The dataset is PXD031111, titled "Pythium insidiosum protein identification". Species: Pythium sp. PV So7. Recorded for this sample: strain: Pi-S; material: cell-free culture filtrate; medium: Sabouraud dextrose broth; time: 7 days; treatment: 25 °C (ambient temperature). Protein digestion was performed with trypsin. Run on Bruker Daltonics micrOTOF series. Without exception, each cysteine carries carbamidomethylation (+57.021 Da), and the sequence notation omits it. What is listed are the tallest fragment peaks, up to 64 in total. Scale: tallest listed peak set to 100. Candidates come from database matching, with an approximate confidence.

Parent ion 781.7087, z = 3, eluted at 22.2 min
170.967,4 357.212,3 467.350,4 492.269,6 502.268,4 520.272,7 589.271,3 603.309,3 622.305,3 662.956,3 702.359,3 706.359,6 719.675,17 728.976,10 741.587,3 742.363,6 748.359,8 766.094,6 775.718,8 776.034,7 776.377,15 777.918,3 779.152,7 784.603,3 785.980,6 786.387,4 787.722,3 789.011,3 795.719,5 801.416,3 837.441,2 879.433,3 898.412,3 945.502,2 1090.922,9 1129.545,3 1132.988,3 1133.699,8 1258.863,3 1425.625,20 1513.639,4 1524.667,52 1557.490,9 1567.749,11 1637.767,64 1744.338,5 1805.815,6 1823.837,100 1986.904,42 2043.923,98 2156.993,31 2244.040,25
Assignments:
| m/z | ion |
|---|---|
| 357.21 | b4 |
| 502.27 | b5-H2O |
| 520.27 | b5 |
| 622.31 | y6 |
| 706.36 | b6 |
| 719.68 | y19^3 |
| 776.03 | precursor-NH3^3 |
| 801.42 | b7-H2O |
| 837.44 | y8 |
| 1425.63 | y13 |
| 1524.67 | y14 |
| 1637.77 | y15 |
| 1805.82 | y16-H2O |
| 1823.84 | y16 |
| 1986.90 | y17 |
| 2043.92 | y18 |
| 2156.99 | y19 |
| 2244.04 | y20 |
Candidate sequences:
* VSIGYWIVNDEDDSKSSDVSK | 99%
Formula: C101H155N25O39
Calculated mass: 2342.0914 Da
Precursor error: +5.5 ppm
Cleavages seen: 10 of 20
From protein: glucan 1,3-beta-glucosidase (P43SY_005850, A0AAD5M9Y9)
Protein positions: 119-139
Measured neutral mass: 2342.104 Da
Order not shown by the fragments: N9-D13, S14-K15, S16-K21